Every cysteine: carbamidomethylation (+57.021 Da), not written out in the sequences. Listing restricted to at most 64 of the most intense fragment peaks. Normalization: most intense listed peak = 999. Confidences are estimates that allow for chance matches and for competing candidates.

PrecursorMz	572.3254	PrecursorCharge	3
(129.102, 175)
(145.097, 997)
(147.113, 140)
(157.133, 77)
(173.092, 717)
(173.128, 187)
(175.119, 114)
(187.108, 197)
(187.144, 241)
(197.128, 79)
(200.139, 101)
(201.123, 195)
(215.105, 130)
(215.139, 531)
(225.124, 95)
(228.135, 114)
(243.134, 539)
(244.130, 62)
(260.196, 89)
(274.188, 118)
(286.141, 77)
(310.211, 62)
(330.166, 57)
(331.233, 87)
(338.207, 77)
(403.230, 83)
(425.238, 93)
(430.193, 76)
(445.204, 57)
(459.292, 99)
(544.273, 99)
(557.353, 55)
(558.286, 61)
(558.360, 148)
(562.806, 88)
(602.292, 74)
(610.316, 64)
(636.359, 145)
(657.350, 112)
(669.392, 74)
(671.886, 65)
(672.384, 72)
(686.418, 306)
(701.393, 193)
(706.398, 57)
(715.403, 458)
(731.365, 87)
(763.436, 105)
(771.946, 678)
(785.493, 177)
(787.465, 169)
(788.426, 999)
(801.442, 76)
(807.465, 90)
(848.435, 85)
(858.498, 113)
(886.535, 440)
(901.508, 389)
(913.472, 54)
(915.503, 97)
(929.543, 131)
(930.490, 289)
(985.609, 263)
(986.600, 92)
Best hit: TALSNDKVTVQVQALK
How sure: near certain, 99%
Lower-ranked matches: none close
Formula: C74H131N21O25
Precursor mass error: -4.7 ppm
Intensity explained: 53%
Bond coverage: 14 of 15
What each peak is: 129.102 = y1-H2O | 145.097 = a2 | 147.113 = y1 | 173.092 = b2 | 173.128 = LS-CO internal | 200.139 = VQ-CO internal | 201.123 = LS internal | 228.135 = VQ internal | 244.130 = DK internal | 260.196 = y2 | 331.233 = y3 | 430.193 = LSND internal | 445.204 = SNDK internal | 459.292 = y4 | 557.353 = y10++ | 558.360 = y5 | 669.392 = y6-NH3 | 671.886 = y12++ | 672.384 = y12++ iso1 | 686.418 = y6 | 706.398 = y13-H2O++ | 715.403 = y13++ | 763.436 = y14-NH3++ | 771.946 = y14++ | 785.493 = y7 | 807.465 = y15++ | 886.535 = y8 | 930.490 = b9 | 985.609 = y9
Another precursor seems to contribute: ELISQGLEVR, charge 2, m/z 572.32; its peaks: 175.119 = y1 | 243.134 = b2 | 274.188 = y2 | 403.230 = y3 | 701.393 = y6 | 788.426 = y7 | 901.508 = y8

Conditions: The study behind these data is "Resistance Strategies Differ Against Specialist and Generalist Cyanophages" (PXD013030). Proteins were digested with trypsin. Data were collected with HCD fragmentation on Q Exactive.